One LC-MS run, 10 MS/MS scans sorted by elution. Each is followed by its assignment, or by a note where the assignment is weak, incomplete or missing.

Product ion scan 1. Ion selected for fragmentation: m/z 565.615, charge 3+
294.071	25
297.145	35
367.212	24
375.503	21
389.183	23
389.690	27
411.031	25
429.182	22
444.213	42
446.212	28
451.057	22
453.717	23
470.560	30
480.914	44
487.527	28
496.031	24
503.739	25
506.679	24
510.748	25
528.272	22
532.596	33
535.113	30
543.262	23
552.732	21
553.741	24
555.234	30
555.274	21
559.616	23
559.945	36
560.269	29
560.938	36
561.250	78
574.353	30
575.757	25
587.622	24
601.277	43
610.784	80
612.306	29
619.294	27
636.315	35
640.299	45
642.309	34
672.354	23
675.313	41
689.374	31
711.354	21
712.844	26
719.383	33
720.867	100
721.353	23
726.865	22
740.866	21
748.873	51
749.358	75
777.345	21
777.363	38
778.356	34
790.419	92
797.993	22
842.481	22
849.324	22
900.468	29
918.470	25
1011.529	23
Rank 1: no peptide assigned

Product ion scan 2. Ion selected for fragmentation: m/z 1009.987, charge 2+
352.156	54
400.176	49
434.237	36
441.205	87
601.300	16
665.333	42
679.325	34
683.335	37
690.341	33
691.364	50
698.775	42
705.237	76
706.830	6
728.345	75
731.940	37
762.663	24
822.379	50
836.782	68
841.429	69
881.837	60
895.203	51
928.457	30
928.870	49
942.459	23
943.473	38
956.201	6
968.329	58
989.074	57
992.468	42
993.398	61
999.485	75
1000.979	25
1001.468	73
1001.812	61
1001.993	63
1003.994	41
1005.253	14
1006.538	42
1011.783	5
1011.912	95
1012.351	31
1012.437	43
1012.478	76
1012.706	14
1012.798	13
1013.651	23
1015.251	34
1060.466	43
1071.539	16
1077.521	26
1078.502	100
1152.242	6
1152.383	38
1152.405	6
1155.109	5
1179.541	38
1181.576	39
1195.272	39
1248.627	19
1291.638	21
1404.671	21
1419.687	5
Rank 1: LQDKDQLTQQMQQGTTR
Probability correct: 55%
Peak labels:
y(4)	434.237
y(6)	690.341
y(9)	1077.521
y(11)	1291.638
y(12)	1419.687
b(6)	728.345
b(7)	841.429
b(11)²⁺	665.333
y(9)-NH3	1060.466
b(10)-NH3	1181.576
prec-H2O²⁺	1000.979
prec-NH3²⁺	1001.468

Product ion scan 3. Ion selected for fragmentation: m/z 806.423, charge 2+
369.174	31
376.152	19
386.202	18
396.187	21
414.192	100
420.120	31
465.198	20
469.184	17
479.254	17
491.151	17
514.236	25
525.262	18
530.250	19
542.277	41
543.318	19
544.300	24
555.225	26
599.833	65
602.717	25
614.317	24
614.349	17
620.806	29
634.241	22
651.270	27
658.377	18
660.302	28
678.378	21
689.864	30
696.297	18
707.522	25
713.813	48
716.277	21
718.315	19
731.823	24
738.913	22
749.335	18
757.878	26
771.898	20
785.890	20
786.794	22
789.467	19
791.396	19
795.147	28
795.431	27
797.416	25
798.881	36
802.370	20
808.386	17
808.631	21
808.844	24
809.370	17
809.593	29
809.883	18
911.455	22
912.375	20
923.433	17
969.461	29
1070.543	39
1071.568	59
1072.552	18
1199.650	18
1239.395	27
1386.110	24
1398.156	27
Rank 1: no peptide assigned

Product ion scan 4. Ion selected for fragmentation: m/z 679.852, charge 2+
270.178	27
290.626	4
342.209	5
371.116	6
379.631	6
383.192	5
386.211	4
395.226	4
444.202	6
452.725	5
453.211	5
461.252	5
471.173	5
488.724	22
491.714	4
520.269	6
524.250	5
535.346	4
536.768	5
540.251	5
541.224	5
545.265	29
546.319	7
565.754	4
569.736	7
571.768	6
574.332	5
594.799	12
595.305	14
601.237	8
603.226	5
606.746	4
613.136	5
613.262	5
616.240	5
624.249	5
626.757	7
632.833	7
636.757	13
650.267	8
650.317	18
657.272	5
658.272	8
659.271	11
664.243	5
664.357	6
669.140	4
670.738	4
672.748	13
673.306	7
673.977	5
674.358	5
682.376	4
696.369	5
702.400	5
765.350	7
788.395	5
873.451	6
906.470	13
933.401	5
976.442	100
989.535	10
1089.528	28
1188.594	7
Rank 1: GIVIAT(-h2o)GDSTVMGR
Probability correct: 35%
Peak labels:
y(6)	650.317
y(7)	765.350
y(9)²⁺	453.211
y(10)	976.442
y(10)²⁺	488.724
y(11)	1089.528
y(11)²⁺	545.265
y(12)	1188.594
y(12)²⁺	594.799
b(3)	270.178
y(9)-H2O²⁺	444.202
y(12)²⁺ isotope	595.305

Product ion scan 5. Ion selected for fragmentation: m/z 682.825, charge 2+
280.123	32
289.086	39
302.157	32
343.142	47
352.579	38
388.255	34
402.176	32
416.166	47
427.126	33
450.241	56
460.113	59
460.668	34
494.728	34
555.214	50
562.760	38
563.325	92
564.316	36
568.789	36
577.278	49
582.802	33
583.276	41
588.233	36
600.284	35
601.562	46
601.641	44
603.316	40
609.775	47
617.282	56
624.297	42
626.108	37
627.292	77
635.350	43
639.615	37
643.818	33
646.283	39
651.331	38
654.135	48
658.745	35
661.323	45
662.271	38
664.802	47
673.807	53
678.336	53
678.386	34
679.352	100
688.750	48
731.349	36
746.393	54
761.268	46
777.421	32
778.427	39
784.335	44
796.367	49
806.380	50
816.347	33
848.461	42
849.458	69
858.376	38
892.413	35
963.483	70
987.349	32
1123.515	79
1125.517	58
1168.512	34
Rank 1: LQC(cam)DAVN(deam)LAFGR
Probability correct: 98%
Molecular formula: C58H93N17O19S
Bonds covered: 6 of 11
Peak labels:
y(4)	450.241
y(5)	563.325
y(7)	777.421
y(8)	848.461
y(9)	963.483
y(10)	1123.515
b(3)	402.176
b(5)	588.233
y(6)-NH3	661.323
y(11)-H2O²⁺	617.282
b(7)-H2O	784.335

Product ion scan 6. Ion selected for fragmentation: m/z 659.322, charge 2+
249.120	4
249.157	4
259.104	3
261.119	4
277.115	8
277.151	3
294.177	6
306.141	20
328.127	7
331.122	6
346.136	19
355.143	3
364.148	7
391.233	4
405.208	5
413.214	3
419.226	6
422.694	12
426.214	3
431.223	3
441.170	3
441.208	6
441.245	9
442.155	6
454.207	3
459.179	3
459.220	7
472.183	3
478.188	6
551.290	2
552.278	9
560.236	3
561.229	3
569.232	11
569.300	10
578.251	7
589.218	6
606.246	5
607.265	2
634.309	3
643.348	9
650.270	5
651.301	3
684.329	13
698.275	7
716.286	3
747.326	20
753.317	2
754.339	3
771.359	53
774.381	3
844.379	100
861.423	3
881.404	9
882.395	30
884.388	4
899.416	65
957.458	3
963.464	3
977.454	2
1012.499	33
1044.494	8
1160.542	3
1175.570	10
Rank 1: AAYIQSDQFFK
Probability correct: 99%
Molecular formula: C62H88N14O18
Bonds covered: 8 of 10
Peak labels:
y(2)	294.177
y(3)	441.245
y(4)	569.300
y(5)	684.329
y(6)	771.359
y(7)	899.416
y(8)	1012.499
y(9)	1175.570
b(3)	306.141
b(4)	419.226
b(6)	634.309
y(2)-NH3	277.151
y(4)-H2O	551.290
y(4)-NH3	552.278
y(6)-NH3	754.339
y(7)-H2O	881.404
y(7)-NH3	882.395
y(7)-H2O²⁺	441.208
a(4)	391.233
int(QSD)	331.122
int(YIQ)	405.208
int(QSDQ)	459.179
int(SDQF)	478.188

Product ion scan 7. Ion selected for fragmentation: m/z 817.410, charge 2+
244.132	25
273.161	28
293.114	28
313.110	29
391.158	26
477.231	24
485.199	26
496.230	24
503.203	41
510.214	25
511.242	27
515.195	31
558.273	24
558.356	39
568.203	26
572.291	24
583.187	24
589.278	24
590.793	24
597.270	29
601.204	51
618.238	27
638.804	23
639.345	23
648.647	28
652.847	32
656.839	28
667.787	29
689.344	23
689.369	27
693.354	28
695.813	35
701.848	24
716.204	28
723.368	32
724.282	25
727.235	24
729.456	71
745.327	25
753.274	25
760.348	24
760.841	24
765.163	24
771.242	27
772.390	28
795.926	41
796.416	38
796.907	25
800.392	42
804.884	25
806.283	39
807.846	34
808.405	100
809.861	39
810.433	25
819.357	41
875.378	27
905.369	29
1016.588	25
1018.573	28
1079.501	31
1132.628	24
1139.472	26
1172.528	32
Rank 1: TNADTDGMVK(carb)ILGQK
Probability correct: 25%
Alternative assignments: TNADTDGMVKILGQK(carb) (prob. 5%)
Peak labels for the first candidate:
y(5)	558.356
y(6)	729.456
y(9)	1016.588
b(5)	503.203
b(6)	618.238
b(8)	806.283
b(9)	905.369
b(5)-H2O	485.199
b(6)-NH3	601.204
b(11)-NH3	1172.528
prec-H2O²⁺	808.405

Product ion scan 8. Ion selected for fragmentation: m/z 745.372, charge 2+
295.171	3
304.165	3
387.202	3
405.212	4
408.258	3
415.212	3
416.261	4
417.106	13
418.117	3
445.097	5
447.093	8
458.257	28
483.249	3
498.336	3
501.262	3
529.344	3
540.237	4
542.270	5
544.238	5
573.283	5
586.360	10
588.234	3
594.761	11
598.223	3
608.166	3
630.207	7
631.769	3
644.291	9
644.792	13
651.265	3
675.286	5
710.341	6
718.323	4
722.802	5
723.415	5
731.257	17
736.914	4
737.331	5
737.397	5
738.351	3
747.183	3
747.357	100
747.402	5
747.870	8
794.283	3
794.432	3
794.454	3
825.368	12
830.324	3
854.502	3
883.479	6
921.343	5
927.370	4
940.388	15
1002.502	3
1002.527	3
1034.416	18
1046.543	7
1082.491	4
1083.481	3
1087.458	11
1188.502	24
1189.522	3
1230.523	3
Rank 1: unidentified

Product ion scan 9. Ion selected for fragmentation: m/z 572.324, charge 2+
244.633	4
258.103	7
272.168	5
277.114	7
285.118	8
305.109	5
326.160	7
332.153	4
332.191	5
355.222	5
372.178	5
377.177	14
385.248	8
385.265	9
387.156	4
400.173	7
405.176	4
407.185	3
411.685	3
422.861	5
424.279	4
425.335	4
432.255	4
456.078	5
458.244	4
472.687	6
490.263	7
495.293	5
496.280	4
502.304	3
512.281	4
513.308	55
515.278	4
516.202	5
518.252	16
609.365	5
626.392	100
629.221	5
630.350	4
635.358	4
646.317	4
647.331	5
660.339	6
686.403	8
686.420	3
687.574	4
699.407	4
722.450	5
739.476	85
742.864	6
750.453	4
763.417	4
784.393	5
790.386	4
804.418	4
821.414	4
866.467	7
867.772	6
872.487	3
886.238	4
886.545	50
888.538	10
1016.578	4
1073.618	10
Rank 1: AGEFLLQIPR
Probability correct: 99%
Molecular formula: C53H86N14O14
Bonds covered: 6 of 9
Peak labels:
y(2)	272.168
y(3)	385.248
y(4)	513.308
y(5)	626.392
y(6)	739.476
y(7)	886.545
b(3)	258.103
b(4)	405.176
b(5)	518.252
b(8)	872.487
y(4)-NH3	496.280
y(5)-NH3	609.365
y(6)-NH3	722.450
b(4)-H2O	387.156
a(4)	377.177
a(5)	490.263
int(EF)	277.114

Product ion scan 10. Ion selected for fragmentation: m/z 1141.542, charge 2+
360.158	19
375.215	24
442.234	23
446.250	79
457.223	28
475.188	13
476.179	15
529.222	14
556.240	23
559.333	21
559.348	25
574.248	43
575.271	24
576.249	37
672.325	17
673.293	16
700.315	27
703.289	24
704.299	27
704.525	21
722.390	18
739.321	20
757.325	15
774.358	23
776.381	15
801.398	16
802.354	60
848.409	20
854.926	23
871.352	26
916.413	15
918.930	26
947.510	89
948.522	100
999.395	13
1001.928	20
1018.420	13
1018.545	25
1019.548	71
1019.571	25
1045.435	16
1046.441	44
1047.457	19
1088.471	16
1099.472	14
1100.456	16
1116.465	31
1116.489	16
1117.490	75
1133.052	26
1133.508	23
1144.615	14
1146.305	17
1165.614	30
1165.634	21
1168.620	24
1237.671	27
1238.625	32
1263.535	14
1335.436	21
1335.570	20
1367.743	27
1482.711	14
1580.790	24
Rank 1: DMDLVEVNEAFAPQYLAVEK selected as M+1
Probability correct: 65%
Alternative assignments: DMDLVEVN(deam)EAFAPQYLAVEK (prob. 10%)
Peak labels for the first candidate:
y(3)	375.215
y(4)	446.250
y(5)	559.348
y(6)	722.390
y(8)	947.510
y(9)	1018.545
y(10)	1165.634
b(4)	475.188
b(5)	574.248
b(6)	703.289
b(7)	802.354
b(8)	916.413
b(9)	1045.435
b(10)	1116.489
b(11)	1263.535
b(5)-H2O	556.240
b(10)-NH3	1099.472
a(7)	774.358
int(MDL)	360.158
int(DLVE)	457.223
b(6) isotope	704.299
y(9) isotope	1019.548
b(9) isotope	1046.441
b(10) isotope	1117.490

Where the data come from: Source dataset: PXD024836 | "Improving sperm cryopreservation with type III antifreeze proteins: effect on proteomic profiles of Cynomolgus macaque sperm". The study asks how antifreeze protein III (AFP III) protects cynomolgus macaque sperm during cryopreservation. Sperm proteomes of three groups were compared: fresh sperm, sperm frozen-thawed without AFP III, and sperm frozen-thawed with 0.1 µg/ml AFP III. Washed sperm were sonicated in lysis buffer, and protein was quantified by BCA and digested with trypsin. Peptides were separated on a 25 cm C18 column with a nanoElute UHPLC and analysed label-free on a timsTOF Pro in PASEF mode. Recorded for this sample: organism: Macaca fascicularis; material: sperm. Proteolysis was carried out with trypsin. Analysis was carried out on timsTOF Pro.